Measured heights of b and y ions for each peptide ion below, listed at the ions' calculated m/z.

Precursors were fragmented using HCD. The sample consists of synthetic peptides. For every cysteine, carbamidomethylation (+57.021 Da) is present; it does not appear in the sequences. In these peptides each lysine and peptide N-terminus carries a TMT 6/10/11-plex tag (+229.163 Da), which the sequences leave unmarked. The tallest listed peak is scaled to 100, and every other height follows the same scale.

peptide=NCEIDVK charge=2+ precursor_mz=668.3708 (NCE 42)
344.213 33 b1
376.276 73 y1
475.344 100 y2
504.244 17 b2
590.371 25 y3
633.286 62 b3
703.455 15 y4
746.370 18 b4
861.397 80 b5
960.466 10 b6
992.528 9 y6

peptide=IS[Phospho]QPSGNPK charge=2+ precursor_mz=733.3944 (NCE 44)
343.254 33 b1
376.276 16 y1
414.742 1 y6++
473.328 100 y2
510.253 1 b2
587.371 4 y3
644.393 10 y4
731.425 6 y5
828.478 25 y6

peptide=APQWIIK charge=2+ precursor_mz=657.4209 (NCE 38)
301.207 100 b1
376.276 57 y1
398.260 4 b2
489.360 55 y2
507.321 8 y6++
526.319 17 b3
602.444 34 y3
712.398 21 b4
788.523 32 y4
825.482 18 b5
916.582 6 y5
938.566 7 b6
1013.635 51 y6

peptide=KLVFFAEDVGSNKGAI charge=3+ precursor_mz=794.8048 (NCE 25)
400.294 9 b3++
473.828 9 b4++
547.362 18 b5++
582.881 27 b6++
647.402 27 b7++
704.916 82 b8++
731.461 9 y5
754.450 100 b9++
782.961 45 b10++
818.493 18 y6
826.477 18 b11++
875.515 55 y7
974.583 18 y8

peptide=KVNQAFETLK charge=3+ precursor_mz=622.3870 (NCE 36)
294.218 16 b1++
343.752 12 b2++
376.276 56 y1
400.773 38 b3++
464.803 84 b4++
489.360 34 y2
500.321 100 b5++
573.855 48 b6++
587.428 12 b1
590.407 60 y3
638.377 61 b7++
686.497 5 b2
688.901 31 b8++
719.450 47 y4
745.443 7 b9++
800.539 10 b3
866.518 48 y5
928.598 8 b4
937.556 25 y6
999.635 10 b5
1065.614 8 y7
1146.703 5 b6
1179.657 8 y8
1275.746 6 b7
1278.725 5 y9
1376.794 3 b8
1489.878 1 b9

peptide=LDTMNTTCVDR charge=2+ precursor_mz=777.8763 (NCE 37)
175.119 100 y1
290.146 7 y2
343.254 31 b1
458.281 56 b2
549.245 6 y4
559.329 21 b3
650.293 5 y5
690.369 19 b4
751.340 5 y6
804.412 26 b5
865.383 5 y7
905.460 13 b6
996.424 11 y8
1006.508 13 b7
1097.471 41 y9
1166.538 8 b8
1212.498 25 y10
1380.634 19 b10

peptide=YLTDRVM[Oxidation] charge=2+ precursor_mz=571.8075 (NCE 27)
166.053 71 y1
265.122 24 y2
393.234 44 b1
421.223 84 y3
439.750 96 b5++
489.285 82 b6++
506.318 32 b2
722.392 100 b4
750.381 36 y6

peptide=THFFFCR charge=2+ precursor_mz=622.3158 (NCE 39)
175.119 100 y1
331.218 38 b1
335.150 14 y2
381.710 23 b4++
457.211 7 y6++
468.277 76 b2
482.218 7 y3
615.345 57 b3
629.286 28 y4
762.414 30 b4
776.355 34 y5
909.482 16 b5
913.414 34 y6

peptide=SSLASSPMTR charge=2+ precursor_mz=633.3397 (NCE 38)
175.119 100 y1
276.167 9 y2
317.202 25 b1
404.234 30 b2
504.260 21 y4
517.318 37 b3
588.355 40 b4
591.292 11 y5
675.387 41 b5
678.324 18 y6
749.361 26 y7
762.419 65 b6
862.445 13 y8
949.477 22 y9
990.513 17 b8
1091.560 12 b9

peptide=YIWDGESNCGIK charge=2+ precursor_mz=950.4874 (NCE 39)
376.276 56 y1
393.234 100 b1
489.360 8 y2
506.318 50 b2
546.381 18 y3
692.397 9 b3
706.412 13 y4
807.424 36 b4
820.455 6 y5
864.445 5 b5
907.487 11 y6
993.488 7 b6
1036.529 2 y7
1080.520 3 b7
1093.551 17 y8
1194.563 2 b8
1208.578 6 y9
1354.594 1 b9
1394.657 5 y10
1411.615 2 b10
1507.741 2 y11

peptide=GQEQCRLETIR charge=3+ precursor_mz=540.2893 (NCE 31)
175.119 94 y1
288.203 6 y2
389.251 31 y3
415.250 19 b2
494.745 19 b6++
518.293 25 y4
538.287 50 y8++
544.293 50 b3
551.287 6 b7++
615.809 56 b8++
631.377 44 y5
666.332 100 b9++
666.838 69 y10++
672.351 25 b4
722.874 62 b10++

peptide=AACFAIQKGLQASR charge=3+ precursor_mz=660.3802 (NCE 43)
175.119 100 y1
262.151 19 y2
301.207 98 b1
333.188 23 y3
372.244 61 b2
461.247 14 y4
494.809 6 y7++
532.275 83 b3
558.838 8 y8++
574.331 6 y5
615.380 5 y9++
631.352 33 y6
650.899 5 y10++
674.894 10 b8++
679.344 53 b4
703.405 22 b9++
724.433 6 y11++
750.381 68 b5
759.947 7 b10++
804.448 6 y12++
823.976 5 b11++
839.967 8 y13++
859.495 1 b12++
863.465 19 b6
903.011 5 b13++
988.610 6 y7
991.523 11 b7
1116.669 10 y8
1229.753 4 y9
1300.790 5 y10